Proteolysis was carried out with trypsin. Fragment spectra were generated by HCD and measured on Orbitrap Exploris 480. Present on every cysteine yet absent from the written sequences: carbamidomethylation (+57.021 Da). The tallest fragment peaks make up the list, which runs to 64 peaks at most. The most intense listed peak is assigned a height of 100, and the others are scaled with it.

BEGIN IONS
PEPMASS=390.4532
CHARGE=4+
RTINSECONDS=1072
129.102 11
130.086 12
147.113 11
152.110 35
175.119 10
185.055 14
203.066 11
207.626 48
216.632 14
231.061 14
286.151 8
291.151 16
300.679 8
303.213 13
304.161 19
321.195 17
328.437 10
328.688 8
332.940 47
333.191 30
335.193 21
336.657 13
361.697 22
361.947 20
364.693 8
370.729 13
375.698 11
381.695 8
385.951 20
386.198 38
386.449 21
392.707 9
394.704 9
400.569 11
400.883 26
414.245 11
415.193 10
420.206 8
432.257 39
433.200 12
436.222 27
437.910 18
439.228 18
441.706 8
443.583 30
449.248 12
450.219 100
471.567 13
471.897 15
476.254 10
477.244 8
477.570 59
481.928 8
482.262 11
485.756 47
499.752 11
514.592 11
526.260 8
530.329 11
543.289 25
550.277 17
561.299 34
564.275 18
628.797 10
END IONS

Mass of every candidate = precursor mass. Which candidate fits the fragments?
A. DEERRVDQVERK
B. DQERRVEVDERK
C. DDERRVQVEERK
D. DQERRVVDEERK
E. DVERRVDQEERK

Answer: C

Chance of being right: 0.99
Peak annotations: [(129.102, "y1-H2O"), (130.086, "y1-NH3"), (147.113, "y1"), (152.110, "y2++"), (203.066, "a2"), (207.626, "y3-H2O++"), (216.632, "y3++"), (231.061, "b2"), (286.151, "internal-ER"), (300.679, "y9++++"), (303.213, "y2"), (332.940, "y10++++"), (333.191, "y10++++ M+1"), (336.657, "b5++"), (361.697, "y11++++"), (361.947, "y11++++ M+1"), (385.951, "parent-H2O++++"), (400.569, "y9+++"), (414.245, "y3-H2O"), (415.193, "internal-EER"), (432.257, "y3"), (441.706, "b7-NH3++"), (443.583, "y10+++"), (450.219, "b7++"), (471.567, "b11+++"), (471.897, "b11+++ M+1"), (481.928, "y11+++"), (482.262, "y11+++ M+1"), (499.752, "b8++"), (543.289, "y4-H2O"), (561.299, "y4"), (564.275, "b9++"), (628.797, "b10++")]